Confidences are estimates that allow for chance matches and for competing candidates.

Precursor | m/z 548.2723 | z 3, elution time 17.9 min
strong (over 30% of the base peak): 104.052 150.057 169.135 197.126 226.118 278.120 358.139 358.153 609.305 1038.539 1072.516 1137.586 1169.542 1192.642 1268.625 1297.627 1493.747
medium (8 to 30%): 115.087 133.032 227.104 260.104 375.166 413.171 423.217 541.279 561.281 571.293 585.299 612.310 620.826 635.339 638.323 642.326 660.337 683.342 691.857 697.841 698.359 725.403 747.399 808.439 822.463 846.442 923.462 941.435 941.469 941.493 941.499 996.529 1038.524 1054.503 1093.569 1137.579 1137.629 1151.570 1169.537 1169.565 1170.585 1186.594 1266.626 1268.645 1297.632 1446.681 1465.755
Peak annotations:
150.06,y1 +M
278.12,y2 +Q
375.17,y3 +P
1446.68,y12
197.13,b2 +VP
423.22,b4 +PE
609.31,b5 +W
808.44,b7 +KA
1137.59,b10 +LTD
1268.63,b11 +M
683.34,b12(2+) +P
1493.75,b13 +Q
260.10,y2-H2O
358.14,y3-NH3
169.14,a2
612.31,int. PEWKA
638.32,int. PPEWK
104.05,imm M
What it could be:
  VPPEWKALTDMPQM - very strong
Molecular formula: C74H115N17O21S2; Intensity explained: 39%; Bond coverage: 8 of 13; From protein: Fibrinogen alpha chain (FGA, P02671); Protein's organism: Homo sapiens; Observed mass: 1641.795 Da

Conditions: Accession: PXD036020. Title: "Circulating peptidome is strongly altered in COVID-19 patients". Taxon: Homo sapiens. Recorded for this sample: material: citrate plasma; extract: peptides (anion exchange enrichment, C18 SPE); clinical group: mild COVID-19. Protease treatment was omitted before the peptides were measured. Spectra from Q Exactive Plus.